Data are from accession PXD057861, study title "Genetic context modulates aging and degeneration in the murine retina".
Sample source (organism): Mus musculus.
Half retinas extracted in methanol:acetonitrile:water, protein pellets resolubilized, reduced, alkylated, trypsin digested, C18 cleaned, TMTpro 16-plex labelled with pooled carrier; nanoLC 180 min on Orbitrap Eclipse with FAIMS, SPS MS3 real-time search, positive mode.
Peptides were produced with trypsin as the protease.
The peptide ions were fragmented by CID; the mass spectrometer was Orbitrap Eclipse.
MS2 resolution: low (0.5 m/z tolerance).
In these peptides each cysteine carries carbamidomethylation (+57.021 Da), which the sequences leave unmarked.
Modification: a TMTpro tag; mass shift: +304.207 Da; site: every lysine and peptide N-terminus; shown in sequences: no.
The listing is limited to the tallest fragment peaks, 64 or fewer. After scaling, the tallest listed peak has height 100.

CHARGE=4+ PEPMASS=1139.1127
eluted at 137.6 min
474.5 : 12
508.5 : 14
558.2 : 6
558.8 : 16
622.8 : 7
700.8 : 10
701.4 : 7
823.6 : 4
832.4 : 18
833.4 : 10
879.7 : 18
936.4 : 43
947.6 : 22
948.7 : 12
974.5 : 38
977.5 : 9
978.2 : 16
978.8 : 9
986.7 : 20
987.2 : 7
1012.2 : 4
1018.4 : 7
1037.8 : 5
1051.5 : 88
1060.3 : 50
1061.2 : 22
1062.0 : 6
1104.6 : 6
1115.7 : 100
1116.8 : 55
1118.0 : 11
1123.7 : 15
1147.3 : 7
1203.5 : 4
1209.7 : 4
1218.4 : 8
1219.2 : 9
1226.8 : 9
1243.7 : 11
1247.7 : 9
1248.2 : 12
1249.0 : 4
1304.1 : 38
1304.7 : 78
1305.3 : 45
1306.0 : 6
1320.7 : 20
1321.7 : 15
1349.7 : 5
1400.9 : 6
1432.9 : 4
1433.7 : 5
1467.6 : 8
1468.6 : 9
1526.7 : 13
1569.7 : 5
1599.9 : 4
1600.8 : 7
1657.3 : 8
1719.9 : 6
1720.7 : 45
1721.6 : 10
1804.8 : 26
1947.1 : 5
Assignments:
* 474.5 = y6(2+)
* 508.5 = y2
* 622.8 = y9(2+)
* 879.7 = a3 or b10(2+)
* 936.4 = b11(2+)
* 947.6 = y6
* 948.7 = y6 13C
* 986.7 = b12(2+)
* 1018.4 = y7
* 1060.3 = b13(2+)
* 1115.7 = y8
* 1116.8 = y8 13C
* 1218.4 = y19(2+)
* 1226.8 = y9-17
* 1243.7 = y9
* 1247.7 = b16(2+)
* 1304.7 = b17(2+)
* 1400.9 = b7
* 1432.9 = b19(2+)
* 1467.6 = b20-18(2+)
* 1719.9 = b24(2+)
* 1947.1 = y15
Rank 1: KLGDNTYPFLLTFPDYLPCSVM(+15.99)LQPAPQDVGK
Reliability: probable
Other candidates: nothing close
Modifications: oxidation on M22
Theoretical neutral mass: 4552.4208 Da
Mass error: +0.2 ppm
Backbone bonds with an ion: 12 of 31
Organism: Mus musculus
Measured neutral mass: 4552.422 Da
Order not shown by the fragments: K1-Y7, P8-L11, P14-Y16, P18-C19, S20-L23, P27-V30, G31-K32